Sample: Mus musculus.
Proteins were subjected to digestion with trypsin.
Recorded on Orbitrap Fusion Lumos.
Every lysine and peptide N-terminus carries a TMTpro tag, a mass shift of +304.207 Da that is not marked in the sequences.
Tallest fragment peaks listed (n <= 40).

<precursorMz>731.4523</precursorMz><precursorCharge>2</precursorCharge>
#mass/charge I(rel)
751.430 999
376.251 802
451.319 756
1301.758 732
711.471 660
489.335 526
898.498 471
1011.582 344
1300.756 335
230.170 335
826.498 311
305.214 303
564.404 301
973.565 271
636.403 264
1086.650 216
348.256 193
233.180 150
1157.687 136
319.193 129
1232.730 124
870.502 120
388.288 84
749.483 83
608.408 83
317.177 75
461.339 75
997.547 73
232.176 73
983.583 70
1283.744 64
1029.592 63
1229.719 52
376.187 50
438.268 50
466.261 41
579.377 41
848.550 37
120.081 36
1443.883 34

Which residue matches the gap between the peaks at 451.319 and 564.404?
Gap of 113.085 observed, consistent with residue mass 113.084 for leucine or isoleucine (L/I).

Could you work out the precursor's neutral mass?
A neutral mass of 1460.890 Da follows from (m/z − 1.00728) × 2.

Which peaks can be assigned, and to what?
751.430 b(4) | 376.251 b(1) | 451.319 y(1) | 711.471 y(3) | 489.335 b(2) | 898.498 b(5) | 1011.582 b(6) | 826.498 y(4) | 305.214 intact tag | 564.404 y(2) | 973.565 y(5) | 636.403 b(3) | 1086.650 y(6) | 348.256 a(1) | 870.502 a(5) | 608.408 a(3) | 461.339 a(2) | 983.583 a(6) | 376.187 internal LFD | 120.081 imm. F

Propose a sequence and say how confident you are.
- ALFDFLK	99%

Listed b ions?
b1, b2, b3, b4, b5 and b6.

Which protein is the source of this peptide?
Voltage-dependent L-type calcium channel subunit beta-1 (Cacnb1, Q8R3Z5), residues 251 to 257; it is shared, with other genes numbering 3.

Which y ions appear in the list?
y1, y2, y3, y4, y5 and y6.

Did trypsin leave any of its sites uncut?
No missed cleavages.